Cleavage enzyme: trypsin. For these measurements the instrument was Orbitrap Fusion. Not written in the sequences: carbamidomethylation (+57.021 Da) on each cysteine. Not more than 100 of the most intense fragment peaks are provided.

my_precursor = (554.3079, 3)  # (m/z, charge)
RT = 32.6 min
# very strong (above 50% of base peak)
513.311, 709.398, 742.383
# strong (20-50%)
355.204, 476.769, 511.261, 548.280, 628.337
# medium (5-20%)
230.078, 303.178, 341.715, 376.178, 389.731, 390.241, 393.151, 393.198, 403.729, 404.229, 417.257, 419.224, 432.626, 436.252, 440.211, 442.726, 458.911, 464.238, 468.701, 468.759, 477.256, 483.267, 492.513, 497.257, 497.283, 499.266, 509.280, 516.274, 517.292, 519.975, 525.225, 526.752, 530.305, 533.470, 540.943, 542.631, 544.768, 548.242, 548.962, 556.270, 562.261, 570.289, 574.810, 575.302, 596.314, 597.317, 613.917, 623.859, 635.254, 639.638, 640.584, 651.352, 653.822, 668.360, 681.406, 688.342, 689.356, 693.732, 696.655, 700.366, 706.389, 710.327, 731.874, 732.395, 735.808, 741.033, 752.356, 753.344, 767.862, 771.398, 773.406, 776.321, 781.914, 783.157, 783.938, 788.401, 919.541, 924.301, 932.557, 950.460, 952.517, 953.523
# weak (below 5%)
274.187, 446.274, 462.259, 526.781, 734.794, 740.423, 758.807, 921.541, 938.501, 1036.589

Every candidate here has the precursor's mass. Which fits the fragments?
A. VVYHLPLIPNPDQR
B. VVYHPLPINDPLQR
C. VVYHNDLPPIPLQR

Choice B (VVYHPLPINDPLQR). In terms of matched b and y ions, the counts are 6 for A, 14 for B and 4 for C.

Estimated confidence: very high, 99%
Assignments:
- 303.18: y2 +QR
- 513.31: y4 +PL
- 628.34: y5 +D
- 742.38: y6 +N
- 952.52: y8 +PI
- 476.77: y8^2
- 499.27: b4
- 596.31: b5 +P
- 709.40: b6 +L
- 355.20: b6^2
- 403.73: b7^2 +P
- 919.54: b8 +I
- 517.29: b9^2 +N
- 574.81: b10^2 +D
- 419.22: y7-18^2
- 681.41: a6
- 440.21: int(PIND)
- 511.26: int(YHPL)
- 953.52: y8 isotope